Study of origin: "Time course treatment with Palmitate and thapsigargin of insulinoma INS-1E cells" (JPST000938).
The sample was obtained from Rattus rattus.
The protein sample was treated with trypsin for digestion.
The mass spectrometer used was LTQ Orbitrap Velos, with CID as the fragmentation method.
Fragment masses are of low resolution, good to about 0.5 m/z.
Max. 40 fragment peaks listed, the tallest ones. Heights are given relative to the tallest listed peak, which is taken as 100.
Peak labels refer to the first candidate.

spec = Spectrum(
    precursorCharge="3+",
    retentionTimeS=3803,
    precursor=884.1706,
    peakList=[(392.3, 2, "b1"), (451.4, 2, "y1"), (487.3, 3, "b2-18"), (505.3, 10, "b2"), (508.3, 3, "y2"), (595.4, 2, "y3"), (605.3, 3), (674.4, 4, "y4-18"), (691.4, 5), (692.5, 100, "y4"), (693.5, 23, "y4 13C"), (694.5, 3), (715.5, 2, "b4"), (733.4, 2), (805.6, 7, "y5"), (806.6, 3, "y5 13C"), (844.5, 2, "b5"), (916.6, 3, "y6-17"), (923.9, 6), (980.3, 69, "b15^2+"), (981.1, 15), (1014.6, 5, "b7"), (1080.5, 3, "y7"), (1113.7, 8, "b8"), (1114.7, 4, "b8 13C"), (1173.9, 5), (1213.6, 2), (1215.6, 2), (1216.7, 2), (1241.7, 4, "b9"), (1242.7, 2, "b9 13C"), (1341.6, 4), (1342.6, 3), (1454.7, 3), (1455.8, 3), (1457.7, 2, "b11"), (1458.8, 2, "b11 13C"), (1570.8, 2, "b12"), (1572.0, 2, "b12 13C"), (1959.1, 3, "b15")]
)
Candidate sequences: {"(+304.21)-SIPLEGLVQSELM(+15.99)QLPSGK(+304.21)": 0.99}
Chemical formula: C103[13C]14H200N28[15N]2O36S; Monoisotopic mass: 2649.4873 Da; Mass error: +1.0 ppm; Bonds covered: 14 of 18; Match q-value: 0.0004; Order not fixed by the main ion series: P3-L4, G6-L7, S10-E11, M13-Q14